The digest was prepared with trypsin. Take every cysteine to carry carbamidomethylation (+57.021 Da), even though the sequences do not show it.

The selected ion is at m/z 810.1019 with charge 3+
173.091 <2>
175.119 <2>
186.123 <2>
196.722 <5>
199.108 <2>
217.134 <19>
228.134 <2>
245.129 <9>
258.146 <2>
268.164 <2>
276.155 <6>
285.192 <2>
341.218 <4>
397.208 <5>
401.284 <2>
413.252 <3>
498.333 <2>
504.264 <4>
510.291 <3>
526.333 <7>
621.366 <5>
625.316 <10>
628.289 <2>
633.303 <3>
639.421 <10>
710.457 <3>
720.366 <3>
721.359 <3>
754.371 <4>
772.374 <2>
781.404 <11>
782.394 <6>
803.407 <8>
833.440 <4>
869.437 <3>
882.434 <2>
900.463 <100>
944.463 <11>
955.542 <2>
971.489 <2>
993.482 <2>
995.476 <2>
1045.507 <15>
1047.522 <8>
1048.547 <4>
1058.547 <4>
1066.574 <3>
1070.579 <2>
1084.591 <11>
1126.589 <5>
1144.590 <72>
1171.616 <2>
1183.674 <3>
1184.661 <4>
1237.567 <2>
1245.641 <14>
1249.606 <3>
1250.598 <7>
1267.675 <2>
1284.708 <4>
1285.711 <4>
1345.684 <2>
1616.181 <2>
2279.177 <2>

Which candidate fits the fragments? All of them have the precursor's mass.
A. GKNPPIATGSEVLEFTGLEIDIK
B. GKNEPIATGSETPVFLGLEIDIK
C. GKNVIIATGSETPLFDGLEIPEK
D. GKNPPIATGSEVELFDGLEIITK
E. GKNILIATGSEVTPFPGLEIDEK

E: GKNILIATGSEVTPFPGLEIDEK. In terms of matched b and y ions, the counts are 1 for A, 1 for B, 6 for C, 1 for D and 17 for E.

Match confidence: high
Identified fragments:
mz,ion
900.463,y8+
1144.590,y10+
217.134,internal PF-CO
1245.641,y11+
1084.591,b11+
625.316,internal PGLEID
639.421,b6+
245.129,internal PF
803.407,y7+
1047.522,y9+
526.333,b5+
276.155,y2+
1126.589,y10-H2O+
397.208,internal PGLE
833.440,b17-NH3++
504.264,y4+
341.218,internal NIL
1285.711,b13+ iso1
1284.708,b13+
413.252,b4+
633.303,y5+
1066.574,b11-H2O+
1183.674,b12+
510.291,internal PGLEI
710.457,b7+
186.123,b2+
258.146,y2-H2O+
173.091,internal AT
955.542,b10+
228.134,internal NI
772.374,y14-NH3++
1267.675,b13-NH3+
199.108,internal TP
268.164,internal PGL